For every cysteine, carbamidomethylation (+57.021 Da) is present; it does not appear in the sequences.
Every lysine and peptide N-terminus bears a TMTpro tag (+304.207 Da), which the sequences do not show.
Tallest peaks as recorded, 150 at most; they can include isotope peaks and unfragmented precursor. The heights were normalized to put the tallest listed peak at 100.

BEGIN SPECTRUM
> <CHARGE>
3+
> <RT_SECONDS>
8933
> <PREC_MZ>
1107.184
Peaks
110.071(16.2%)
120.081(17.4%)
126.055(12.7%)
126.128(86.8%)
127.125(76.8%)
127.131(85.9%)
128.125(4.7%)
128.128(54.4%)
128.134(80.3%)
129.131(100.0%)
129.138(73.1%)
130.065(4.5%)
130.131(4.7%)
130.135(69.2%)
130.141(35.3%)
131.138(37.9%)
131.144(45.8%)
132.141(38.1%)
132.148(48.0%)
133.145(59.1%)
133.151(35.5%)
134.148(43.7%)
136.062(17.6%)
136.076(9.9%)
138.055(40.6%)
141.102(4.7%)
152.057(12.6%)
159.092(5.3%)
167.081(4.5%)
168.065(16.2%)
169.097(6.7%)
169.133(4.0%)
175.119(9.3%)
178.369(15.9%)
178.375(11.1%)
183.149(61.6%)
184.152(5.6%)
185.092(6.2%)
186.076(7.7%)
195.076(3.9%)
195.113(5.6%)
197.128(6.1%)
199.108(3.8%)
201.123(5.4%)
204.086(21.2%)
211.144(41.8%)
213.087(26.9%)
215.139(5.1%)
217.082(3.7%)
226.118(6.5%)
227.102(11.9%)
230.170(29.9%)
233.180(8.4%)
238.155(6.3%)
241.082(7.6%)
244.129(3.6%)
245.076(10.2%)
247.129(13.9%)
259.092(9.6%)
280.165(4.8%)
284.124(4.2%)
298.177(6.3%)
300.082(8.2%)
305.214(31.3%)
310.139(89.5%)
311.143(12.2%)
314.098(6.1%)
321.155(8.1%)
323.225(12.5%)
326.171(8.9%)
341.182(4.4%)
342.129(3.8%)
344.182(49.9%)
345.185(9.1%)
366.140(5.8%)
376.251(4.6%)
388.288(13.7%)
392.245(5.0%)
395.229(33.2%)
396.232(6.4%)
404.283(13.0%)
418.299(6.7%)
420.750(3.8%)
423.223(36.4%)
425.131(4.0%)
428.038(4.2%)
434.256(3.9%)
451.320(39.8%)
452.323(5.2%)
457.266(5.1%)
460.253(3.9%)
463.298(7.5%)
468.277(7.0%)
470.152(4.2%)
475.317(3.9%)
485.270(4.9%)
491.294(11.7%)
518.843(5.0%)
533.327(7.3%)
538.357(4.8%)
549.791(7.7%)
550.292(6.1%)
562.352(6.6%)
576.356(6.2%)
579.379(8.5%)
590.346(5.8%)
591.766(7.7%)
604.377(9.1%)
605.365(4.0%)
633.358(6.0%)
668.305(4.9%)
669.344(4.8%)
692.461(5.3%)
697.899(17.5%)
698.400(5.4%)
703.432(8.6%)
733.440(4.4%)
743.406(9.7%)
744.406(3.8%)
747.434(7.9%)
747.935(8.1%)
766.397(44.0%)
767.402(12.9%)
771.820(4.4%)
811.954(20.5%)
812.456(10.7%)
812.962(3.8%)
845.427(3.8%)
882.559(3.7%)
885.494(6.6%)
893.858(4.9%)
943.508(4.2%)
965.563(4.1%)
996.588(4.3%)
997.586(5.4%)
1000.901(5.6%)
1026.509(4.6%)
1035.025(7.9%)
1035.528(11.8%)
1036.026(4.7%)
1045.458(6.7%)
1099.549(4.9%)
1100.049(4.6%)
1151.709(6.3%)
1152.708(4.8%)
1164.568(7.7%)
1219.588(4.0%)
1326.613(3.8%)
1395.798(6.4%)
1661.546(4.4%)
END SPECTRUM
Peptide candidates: {"WIKDENVEFDS[+79.9663]DEEEPPDLPLD": "confident, 99%"}
PTMs: phosphorylation on S11
Molecular formula: C132[13C]14H218N27[15N]4O54P
Bonds covered: 14 of 21
Protein's organism: Mus musculus
Peaks accounted for: 247.129 [y2+ +LD], 344.182 [y3+ +P], 457.266 [y4+ +L], 669.344 [y6+ +PD], 766.397 [y7+ +P], 491.294 [b1+ +W], 604.377 [b2+ +I], 518.843 [b3++ +K], 1151.709 [b4+ +D], 576.356 [b4++], 697.899 [b6++ +EN], 747.434 [b7++ +V], 811.954 [b8++ +E], 885.494 [b9++ +F], 1026.509 [b11++ +DS[+79.9663]], 326.171 [y3-H2O+], 1035.025 [b12-H3PO4++], 1099.549 [b13-H3PO4++], 463.298 [a1+], 310.139 [internal PPD], 423.223 [internal PPDL], 633.358 [internal PPDLPL], 120.081 [imm(F)], 159.092 [imm(W)], 305.214 [cleaved tag], 126.128 [tag reporter], 127.125 [tag reporter], 127.131 [tag reporter], 128.125 [tag reporter], 128.128 [tag reporter], 128.134 [tag reporter], 129.131 [tag reporter], 129.138 [tag reporter], 130.131 [tag reporter], 130.135 [tag reporter], 130.141 [tag reporter], 131.138 [tag reporter], 131.144 [tag reporter], 132.141 [tag reporter], 132.148 [tag reporter], 133.145 [tag reporter], 133.151 [tag reporter], 134.148 [tag reporter], 311.143 [internal PPD isotope], 345.185 [y3+ isotope], 698.400 [b6++ isotope], 747.935 [b7++ isotope], 767.402 [y7+ isotope], 812.456 [b8++ isotope], 812.962 [b8++ 2nd isotope], 1035.528 [b12-H3PO4++ isotope], 1036.026 [b12-H3PO4++ 2nd isotope], 1100.049 [b13-H3PO4++ isotope], 1152.708 [b4+ isotope]

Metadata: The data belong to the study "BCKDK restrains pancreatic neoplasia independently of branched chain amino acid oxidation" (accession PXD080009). The sample was taken from Mus musculus. Mouse pancreas tissue from a KRAS G12D PanIN model was analysed to study the role of BCKDK and BCKDH complex loss in pancreatic neoplasia. Phosphopeptides were enriched and quantified with TMT 16-plex labelling. Experimental condition: material: pancreas tissue; extract: phosphopeptide enrichment (Fe-NTA). Protein cleavage by trypsin. The instrument in this experiment was Orbitrap Fusion Lumos; ions were fragmented by HCD.